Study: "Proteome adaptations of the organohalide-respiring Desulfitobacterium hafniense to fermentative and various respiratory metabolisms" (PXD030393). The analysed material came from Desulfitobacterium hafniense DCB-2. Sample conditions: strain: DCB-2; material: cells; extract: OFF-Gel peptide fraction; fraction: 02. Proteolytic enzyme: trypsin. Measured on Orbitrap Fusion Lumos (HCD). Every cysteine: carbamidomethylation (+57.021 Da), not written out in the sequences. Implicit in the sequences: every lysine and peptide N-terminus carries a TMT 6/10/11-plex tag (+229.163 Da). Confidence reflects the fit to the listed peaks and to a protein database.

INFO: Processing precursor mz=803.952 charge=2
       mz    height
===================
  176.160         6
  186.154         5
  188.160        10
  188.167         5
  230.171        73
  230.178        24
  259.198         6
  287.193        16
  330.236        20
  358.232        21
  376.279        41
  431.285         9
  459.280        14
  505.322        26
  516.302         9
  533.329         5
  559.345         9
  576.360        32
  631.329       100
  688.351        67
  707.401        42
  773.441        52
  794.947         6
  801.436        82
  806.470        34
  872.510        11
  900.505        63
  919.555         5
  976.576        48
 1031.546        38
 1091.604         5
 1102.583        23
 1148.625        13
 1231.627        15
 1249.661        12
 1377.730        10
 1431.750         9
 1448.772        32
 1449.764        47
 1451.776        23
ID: GATGDGIVMAEK
Confidence: near certain, 99%
Modifications: only the fixed ones
Monoisotopic mass: 1605.8802 Da
Cleavages seen: 11 of 11
Protein: Urocanate reductase (Dhaf_4309, B8FUP4)
Precursor neutral mass: 1605.889 Da
Fragment annotation: 230.171 = tag ion, 259.198 = a1+, 287.193 = b1+, 330.236 = a2+, 358.232 = b2+, 376.279 = y1+, 431.285 = a3+, 459.280 = b3+, 505.322 = y2+, 516.302 = b4+, 576.360 = y3+, 631.329 = b5+, 688.351 = b6+, 707.401 = y4+, 773.441 = a7+, 794.947 = precursor-H2O++, 801.436 = b7+, 806.470 = y5+, 872.510 = a8+, 900.505 = b8+, 919.555 = y6+, 976.576 = y7+, 1031.546 = b9+, 1091.604 = y8+, 1102.583 = b10+, 1148.625 = y9+, 1231.627 = b11+